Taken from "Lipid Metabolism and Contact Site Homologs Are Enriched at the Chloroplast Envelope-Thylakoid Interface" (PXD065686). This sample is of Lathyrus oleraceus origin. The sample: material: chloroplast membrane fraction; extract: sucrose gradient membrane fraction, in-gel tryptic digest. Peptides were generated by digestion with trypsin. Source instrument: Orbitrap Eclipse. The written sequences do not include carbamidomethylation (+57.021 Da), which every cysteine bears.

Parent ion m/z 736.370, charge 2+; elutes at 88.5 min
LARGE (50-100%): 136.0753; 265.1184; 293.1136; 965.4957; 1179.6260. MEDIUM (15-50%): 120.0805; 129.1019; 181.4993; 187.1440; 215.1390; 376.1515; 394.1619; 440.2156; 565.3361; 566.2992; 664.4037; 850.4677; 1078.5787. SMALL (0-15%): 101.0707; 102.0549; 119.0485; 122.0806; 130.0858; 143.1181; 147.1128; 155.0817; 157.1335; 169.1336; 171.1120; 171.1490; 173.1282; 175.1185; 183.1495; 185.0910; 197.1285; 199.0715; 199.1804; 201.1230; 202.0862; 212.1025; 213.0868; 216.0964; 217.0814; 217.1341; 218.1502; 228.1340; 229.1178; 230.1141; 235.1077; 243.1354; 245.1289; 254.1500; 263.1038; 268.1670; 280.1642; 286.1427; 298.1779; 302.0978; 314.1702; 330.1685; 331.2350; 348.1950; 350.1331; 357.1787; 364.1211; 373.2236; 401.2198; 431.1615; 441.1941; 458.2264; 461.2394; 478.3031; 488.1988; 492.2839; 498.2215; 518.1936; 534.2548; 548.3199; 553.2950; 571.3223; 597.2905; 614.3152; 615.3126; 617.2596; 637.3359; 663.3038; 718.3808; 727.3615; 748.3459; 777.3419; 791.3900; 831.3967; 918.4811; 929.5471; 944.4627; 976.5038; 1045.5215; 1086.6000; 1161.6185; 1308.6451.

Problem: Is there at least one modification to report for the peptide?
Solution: Modifications to report: none.

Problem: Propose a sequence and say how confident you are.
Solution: YETIDDAVSFLAK
Match confidence: 99%

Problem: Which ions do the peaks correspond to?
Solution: {"147.1128": "y1", "218.1502": "y2", "331.2350": "y3", "478.3031": "y4", "565.3361": "y5", "664.4037": "y6", "850.4677": "y8", "965.4957": "y9", "1078.5787": "y10", "1179.6260": "y11", "293.1136": "b2", "394.1619": "b3", "129.1019": "y1-H2O", "130.0858": "y1-NH3", "201.1230": "y2-NH3", "1161.6185": "y11-H2O", "376.1515": "b3-H2O", "265.1184": "a2", "727.3615": "precursor-H2O^2", "143.1181": "internal AV-CO", "171.1120": "internal AV", "187.1440": "internal TI-CO", "197.1285": "internal TI-H2O", "215.1390": "internal TI", "229.1178": "internal ID", "235.1077": "internal SF", "286.1427": "internal DAV", "302.0978": "internal DDA", "330.1685": "internal TID", "348.1950": "internal SFL", "102.0549": "imm(E)", "120.0805": "imm(F)", "136.0753": "imm(Y)"}